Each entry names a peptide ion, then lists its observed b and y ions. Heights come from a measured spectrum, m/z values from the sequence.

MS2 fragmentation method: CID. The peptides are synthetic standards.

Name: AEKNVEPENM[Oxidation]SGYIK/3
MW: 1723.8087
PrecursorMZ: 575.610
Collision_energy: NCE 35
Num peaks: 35
201.087 3 b2
212.134 1 y3^2
260.197 2 y2
284.160 1 y5^2
329.182 1 b3
336.172 7 b6^2
357.678 1 y6^2
384.698 2 b7^2
414.700 8 y7^2
423.260 1 y3
443.225 1 b4
449.219 6 b8^2
479.221 1 y8^2
480.282 3 y4
506.241 4 b9^2
527.747 100 y9^2
542.293 7 b5
567.314 13 y5
592.269 5 y10^2
623.274 2 b11^2
641.803 1 y11^2
671.336 46 b6
698.824 2 y12^2
714.349 3 y6
733.317 4 b13^2
762.872 14 y13^2
768.389 1 b7
789.859 7 b14^2
827.393 1 y14^2
828.392 9 y7
897.431 3 b8
957.435 1 y8
1011.474 1 b9
1054.487 7 y9
1183.530 1 y10

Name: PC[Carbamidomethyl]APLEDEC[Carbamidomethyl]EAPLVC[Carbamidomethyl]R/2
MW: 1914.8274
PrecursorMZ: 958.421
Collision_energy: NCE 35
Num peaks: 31
329.128 16 b3
335.150 17 y2
426.181 1 b4
434.218 12 y3
502.736 1 y8^2
539.265 10 b5
547.302 4 y4
567.258 1 y9^2
644.355 92 y5
668.307 20 b6
715.392 52 y6
783.334 23 b7
794.361 22 y13^2
829.879 28 y14^2
844.435 13 y7
909.895 10 y15^2
912.377 15 b8
1004.465 26 y8
1072.407 3 b9
1133.508 43 y9
1201.450 20 b10
1248.535 51 y10
1272.487 37 b11
1377.577 27 y11
1482.624 10 b13
1490.661 6 y12
1581.692 23 b14
1587.714 100 y13
1658.751 23 y14
1741.723 8 b15
1818.782 1 y15

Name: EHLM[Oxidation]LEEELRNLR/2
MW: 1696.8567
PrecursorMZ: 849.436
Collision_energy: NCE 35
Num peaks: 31
267.109 5 b2
288.203 10 y2
380.193 12 b3
385.181 9 b6^2
400.741 9 y6^2
402.246 72 y3
465.262 8 y7^2
514.224 3 b8^2
527.228 6 b4
529.783 6 y8^2
558.347 14 y4
570.766 5 b9^2
586.325 12 y9^2
640.312 21 b5
659.843 30 y10^2
671.431 41 y5
716.385 29 y11^2
762.380 17 b12^2
769.355 32 b6
784.914 100 y12^2
800.474 76 y6
898.398 12 b7
929.516 45 y7
1027.440 18 b8
1058.559 11 y8
1140.524 3 b9
1171.643 9 y9
1296.625 3 b10
1318.678 1 y10
1431.762 4 y11
1523.752 17 b12

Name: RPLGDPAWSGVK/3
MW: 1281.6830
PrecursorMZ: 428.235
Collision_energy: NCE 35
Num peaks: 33
147.113 1 y1
152.105 1 y3^2
184.126 1 b3^2
212.637 1 b4^2
246.181 1 y2
254.161 5 b2
270.150 10 b5^2
288.661 14 y5^2
303.203 6 y3
318.677 38 b6^2
324.179 1 y6^2
354.195 100 b7^2
367.245 3 b3
372.706 83 y7^2
390.235 20 y4
424.267 1 b4
447.235 22 b8^2
458.730 1 y9^2
490.751 8 b9^2
515.272 3 y10^2
519.262 2 b10^2
539.294 55 b5
563.798 1 y11^2
568.796 9 b11^2
576.314 85 y5
636.346 10 b6
647.351 9 y6
707.383 13 b7
744.404 8 y7
859.431 1 y8
893.463 1 b8
916.452 1 y9
1037.516 1 b10

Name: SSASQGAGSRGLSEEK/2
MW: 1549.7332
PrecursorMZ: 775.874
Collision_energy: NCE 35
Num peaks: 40
246.108 1 b3
276.155 25 y2
333.140 4 b4
405.198 4 y3
445.210 1 b10^2
453.238 1 y8^2
461.199 4 b5
481.749 1 y9^2
492.230 35 y4
517.267 2 y10^2
518.221 5 b6
530.263 2 b12^2
545.778 8 y11^2
573.779 1 b13^2
589.258 3 b7
605.314 4 y5
609.807 15 y12^2
638.300 3 b14^2
646.279 3 b8
653.323 64 y13^2
662.336 26 y6
688.842 64 y14^2
702.821 5 b15^2
732.358 18 y15^2
733.311 2 b9
818.437 12 y7
889.412 28 b10
905.469 19 y8
946.434 9 b11
962.490 68 y9
1033.527 26 y10
1059.518 63 b12
1090.549 87 y11
1146.550 25 b13
1218.607 11 y12
1275.592 100 b14
1305.639 8 y13
1376.676 4 y14
1404.635 51 b15
1463.708 1 y15